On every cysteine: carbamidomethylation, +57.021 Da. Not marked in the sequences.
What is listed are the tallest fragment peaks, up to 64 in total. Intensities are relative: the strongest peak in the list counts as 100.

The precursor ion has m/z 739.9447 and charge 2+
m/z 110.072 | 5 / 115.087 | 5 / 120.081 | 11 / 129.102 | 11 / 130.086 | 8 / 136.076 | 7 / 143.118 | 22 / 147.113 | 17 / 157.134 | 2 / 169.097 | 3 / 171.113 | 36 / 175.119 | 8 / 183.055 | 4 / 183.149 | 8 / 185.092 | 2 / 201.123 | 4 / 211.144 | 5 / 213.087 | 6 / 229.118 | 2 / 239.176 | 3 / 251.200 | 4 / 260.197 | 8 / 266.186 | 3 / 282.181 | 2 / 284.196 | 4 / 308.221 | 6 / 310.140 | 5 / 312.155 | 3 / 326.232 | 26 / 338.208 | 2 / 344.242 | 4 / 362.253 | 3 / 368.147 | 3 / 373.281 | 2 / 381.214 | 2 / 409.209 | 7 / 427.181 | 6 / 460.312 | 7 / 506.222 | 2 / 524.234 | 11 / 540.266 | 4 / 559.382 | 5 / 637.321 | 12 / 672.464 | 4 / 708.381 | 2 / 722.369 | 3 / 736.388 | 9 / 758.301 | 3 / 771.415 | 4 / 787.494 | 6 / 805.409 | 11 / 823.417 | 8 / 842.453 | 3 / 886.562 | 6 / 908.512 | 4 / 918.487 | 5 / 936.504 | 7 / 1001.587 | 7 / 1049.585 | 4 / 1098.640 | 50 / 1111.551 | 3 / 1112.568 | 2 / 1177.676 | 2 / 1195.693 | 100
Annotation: y1 +K (147.11), y2 +L (260.20), y3 +L (373.28), y4 +S (460.31), y5 +V (559.38), y6 +I (672.46), y7 +D (787.49), y8 +V (886.56), y9 +D (1001.59), y10 +P (1098.64), y11 +P (1195.69), b2 +AV (171.11), b3 +L (284.20), y1-H2O (129.10), y1-NH3 (130.09), y11-H2O (1177.68), b3-H2O (266.19), a2 (143.12), int(LP-CO) (183.15), int(PD-CO) (185.09), int(SL) (201.12), int(LP) (211.14), int(PD) (213.09), int(DI) (229.12), int(PPD) (310.14), int(PDV) (312.16), int(PPDV) (409.21), int(PDVD) (427.18), int(PPDVD) (524.23), int(PDVDI) (540.27), int(PPDVDI) (637.32)
Peptide: AVLPPDVDIVSLLK
Confidence in the match: 0.99
Other candidates: none found
Mods: none; Chemical formula: C69H119N15O20; Intensity explained: 69%; Bond coverage: 12 of 13; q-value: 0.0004; Source protein: Fanconi anemia group I protein homolog isoform X1 (LOC118264521, A0A9R0F3L4); Taxon: Spodoptera frugiperda; Residues whose order the peaks leave open: A1-V2

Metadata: Organisms in this study: Spodoptera frugiperda and Trichoplusia ni. Recorded for this sample: strain: Sf21; material: cells; extract: tryptic peptides, high pH reversed-phase prefractionated; method: MaxQuant Andromeda peak list, HCD FTMS. Digested with trypsin. Where isotope peaks gave a fragment's charge, it was converted to its singly charged m/z.